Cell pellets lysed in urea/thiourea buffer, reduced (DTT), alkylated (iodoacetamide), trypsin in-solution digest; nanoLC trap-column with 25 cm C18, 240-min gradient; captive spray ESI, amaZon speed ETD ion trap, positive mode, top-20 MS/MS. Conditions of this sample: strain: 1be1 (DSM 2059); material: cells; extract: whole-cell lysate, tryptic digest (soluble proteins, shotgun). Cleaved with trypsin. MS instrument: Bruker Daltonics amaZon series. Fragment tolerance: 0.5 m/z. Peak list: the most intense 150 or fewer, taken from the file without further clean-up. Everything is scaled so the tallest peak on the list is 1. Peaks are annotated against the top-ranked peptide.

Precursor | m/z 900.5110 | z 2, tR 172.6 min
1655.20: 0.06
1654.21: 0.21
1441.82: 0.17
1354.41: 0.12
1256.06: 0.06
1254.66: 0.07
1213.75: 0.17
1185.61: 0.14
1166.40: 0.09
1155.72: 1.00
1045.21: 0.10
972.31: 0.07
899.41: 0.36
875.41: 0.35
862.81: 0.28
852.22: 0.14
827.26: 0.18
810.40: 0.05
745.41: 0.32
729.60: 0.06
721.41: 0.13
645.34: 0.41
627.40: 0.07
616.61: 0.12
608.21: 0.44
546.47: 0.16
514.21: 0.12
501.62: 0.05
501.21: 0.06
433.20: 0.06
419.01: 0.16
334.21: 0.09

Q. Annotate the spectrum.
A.
y(10): 1155.72
y(11): 1254.66
y(15)++: 827.26
b(3): 334.21
b(5): 546.47
b(6): 645.34
b(9): 972.31
b(11): 1213.75
b(13): 1441.82
b(15): 1654.21
y(7)-H2O: 810.40
b(6)-H2O: 627.40
a(11): 1185.61
b(15) 13C: 1655.20

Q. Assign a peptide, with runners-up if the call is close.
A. FGEIVVPTEQIVELVK [0.99]

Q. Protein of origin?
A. Transcription termination/antitermination protein NusG (nusG, S7T7J9), residues 35 to 50.

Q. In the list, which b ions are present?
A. b3, b5, b6, b9, b11, b13 and b15.